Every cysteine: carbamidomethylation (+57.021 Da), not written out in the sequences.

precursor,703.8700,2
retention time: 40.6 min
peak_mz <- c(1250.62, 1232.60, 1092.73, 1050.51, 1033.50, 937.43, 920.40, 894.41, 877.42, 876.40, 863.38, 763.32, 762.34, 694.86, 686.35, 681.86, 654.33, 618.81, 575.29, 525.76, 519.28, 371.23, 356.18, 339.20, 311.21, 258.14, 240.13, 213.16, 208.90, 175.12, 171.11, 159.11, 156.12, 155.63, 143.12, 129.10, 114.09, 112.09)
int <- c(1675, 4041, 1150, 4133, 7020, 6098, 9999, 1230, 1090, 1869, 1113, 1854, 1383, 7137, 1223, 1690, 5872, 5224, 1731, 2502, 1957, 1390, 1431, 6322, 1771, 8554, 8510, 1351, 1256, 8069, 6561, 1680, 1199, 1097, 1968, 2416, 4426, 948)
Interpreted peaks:
m/z 175.12: y1
m/z 519.28: y4
m/z 937.43: y8
m/z 1050.51: y9
m/z 525.76: y9++
m/z 575.29: y10++
m/z 618.81: y11++
m/z 654.33: y12++
m/z 171.11: b2
m/z 258.14: b3
m/z 1232.60: b12
m/z 762.34: y6-NH3
m/z 863.38: y7-NH3
m/z 920.40: y8-NH3
m/z 1033.50: y9-NH3
m/z 240.13: b3-H2O
m/z 339.20: b4-H2O
m/z 143.12: a2
m/z 694.86: prec-H2O++
m/z 213.16: int. VL
m/z 371.23: int. ASVL
m/z 112.09: imm R-NH3
Putative IDs:
1) VASVLGTMEMGRR (probable)
Elemental formula: C57H103N19O18S2
Calculated mass: 1405.7170 Da
Error: +6.0 ppm
Intensity explained: 79%
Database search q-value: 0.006
Source protein: Aflatoxin B1 aldehyde reductase member 2 (AKR7A2, O43488)
Residues: 38-50
Protein's organism: Homo sapiens
Order not shown by the fragments: G6-E9, M10-R12

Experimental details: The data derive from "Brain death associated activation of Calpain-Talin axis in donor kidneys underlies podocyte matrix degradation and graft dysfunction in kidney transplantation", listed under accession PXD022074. Source organism: Homo sapiens. Sample details: run type: fraction series; material: kidney cortex biopsy, pooled; fraction: gel slice 16. Proteins were subjected to digestion with trypsin. The peptides were measured on Q Exactive HF.